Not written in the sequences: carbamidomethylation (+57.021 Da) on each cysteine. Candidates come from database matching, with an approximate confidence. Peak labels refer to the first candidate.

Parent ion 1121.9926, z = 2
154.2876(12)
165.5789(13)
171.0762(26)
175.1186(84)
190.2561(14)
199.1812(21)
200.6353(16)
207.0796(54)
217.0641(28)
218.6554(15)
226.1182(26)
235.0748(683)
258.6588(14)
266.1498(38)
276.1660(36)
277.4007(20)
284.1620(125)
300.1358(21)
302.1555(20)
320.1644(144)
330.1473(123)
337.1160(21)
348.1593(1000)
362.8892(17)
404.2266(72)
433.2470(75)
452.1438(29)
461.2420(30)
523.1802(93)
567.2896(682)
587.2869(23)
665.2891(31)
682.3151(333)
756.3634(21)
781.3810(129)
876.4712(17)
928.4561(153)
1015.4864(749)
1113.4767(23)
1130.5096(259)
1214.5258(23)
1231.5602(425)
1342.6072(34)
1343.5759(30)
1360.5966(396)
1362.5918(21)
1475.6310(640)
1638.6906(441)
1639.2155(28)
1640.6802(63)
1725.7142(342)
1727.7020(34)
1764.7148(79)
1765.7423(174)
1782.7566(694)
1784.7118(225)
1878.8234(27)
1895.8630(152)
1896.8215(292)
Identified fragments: b2-CH4SO = 171.0762 | y1 = 175.1186 | a2 = 207.0796 | b2-H2O = 217.0641 | b2 = 235.0748 | y2 = 276.1660 | b3-CH4SO = 284.1620 | a3 = 320.1644 | b3-H2O = 330.1473 | b3 = 348.1593 | y3 = 404.2266 | a4 = 433.2470 | b4 = 461.2420 | y4 = 567.2896 | b6-H2O = 587.2869 | y5-NH3 = 665.2891 | y5 = 682.3151 | y6 = 781.3810 | y7 = 928.4561 | y8 = 1015.4864 | b10 = 1113.4767 | y9 = 1130.5096 | y10-NH3 = 1214.5258 | y10 = 1231.5602 | y11-H2O = 1342.6072 | y11-NH3 = 1343.5759 | y11 = 1360.5966 | y12 = 1475.6310 | y13 = 1638.6906 | y14 = 1725.7142 | y15-H2O = 1764.7148 | y15 = 1782.7566 | y16-NH3 = 1878.8234
Peptide call: M(+15.99)SLIGSYDETDSFVDYQTR
Probability: 0.99
Calculated mass: 2241.9736 Da; Precursor mass error: -1.3 ppm; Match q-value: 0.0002; Protein match: Talin-1 isoform X1 (LOC113499982, A0A7E5W6Y1); Position in protein: 1859-1877; Species: Trichoplusia ni; Precursor neutral mass: 2241.971 Da; Order not fixed by the main ion series: M1-S2

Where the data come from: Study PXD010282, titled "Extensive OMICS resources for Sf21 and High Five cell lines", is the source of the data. Organisms in this study: Spodoptera frugiperda and Trichoplusia ni. Conditions of this sample: strain: High Five; material: cells; extract: tryptic peptides, high pH reversed-phase prefractionated; method: MaxQuant Andromeda peak list, HCD FTMS. Proteins were cut into peptides with trypsin. Multiply charged fragments may be listed at their singly charged m/z, since the data were charge-deconvoluted.